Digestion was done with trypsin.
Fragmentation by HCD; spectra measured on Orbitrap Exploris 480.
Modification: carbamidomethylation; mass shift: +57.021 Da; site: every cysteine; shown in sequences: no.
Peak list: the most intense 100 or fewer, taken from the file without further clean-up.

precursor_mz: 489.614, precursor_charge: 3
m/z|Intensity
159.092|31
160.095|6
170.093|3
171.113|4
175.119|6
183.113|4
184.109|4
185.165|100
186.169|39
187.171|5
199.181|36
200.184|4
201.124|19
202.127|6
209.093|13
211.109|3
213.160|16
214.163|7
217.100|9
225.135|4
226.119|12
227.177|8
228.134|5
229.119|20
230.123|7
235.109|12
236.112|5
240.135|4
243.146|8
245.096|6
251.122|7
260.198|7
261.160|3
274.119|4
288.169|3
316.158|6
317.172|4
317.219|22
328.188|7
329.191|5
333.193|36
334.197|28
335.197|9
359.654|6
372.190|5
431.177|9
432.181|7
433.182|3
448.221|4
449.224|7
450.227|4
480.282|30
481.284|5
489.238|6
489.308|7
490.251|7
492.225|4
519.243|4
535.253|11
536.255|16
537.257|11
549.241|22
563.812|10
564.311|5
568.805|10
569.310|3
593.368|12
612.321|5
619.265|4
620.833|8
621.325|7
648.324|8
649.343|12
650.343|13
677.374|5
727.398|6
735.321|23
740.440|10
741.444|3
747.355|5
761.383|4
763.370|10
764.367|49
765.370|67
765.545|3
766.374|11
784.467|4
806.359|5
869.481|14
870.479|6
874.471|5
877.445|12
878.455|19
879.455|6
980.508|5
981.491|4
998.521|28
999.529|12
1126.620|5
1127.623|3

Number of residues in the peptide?
Residue count: 12.

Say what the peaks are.
y2 +IK (260.198), y3 +G (317.219), y4 +Y (480.282), y5 +L (593.368), y6 +F (740.440), y7 +E (869.481), y8 +E (998.521), y9 +K (1126.620), y9++ (563.812), y10++ +N (620.833), y11++ +L (677.374), b2 +LL (227.177), b6 (727.398), b7 +F (874.471), y8-H2O (980.508), y8-NH3 (981.491), y10-NH3++ (612.321), a2 (199.181), int NKE (372.190), int EEFL (519.243), a2 iso1 (200.184), y4 iso1 (481.284), y9++ iso1 (564.311), y6 iso1 (741.444), y7 iso1 (870.479), y8 iso1 (999.529), y9 iso1 (1127.623)

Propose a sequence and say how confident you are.
LLNKEEFLYGIK (prob. 0.99)

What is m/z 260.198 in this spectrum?
The peak at m/z 260.198 is y2: the last 2 residues (IK), charge 1+.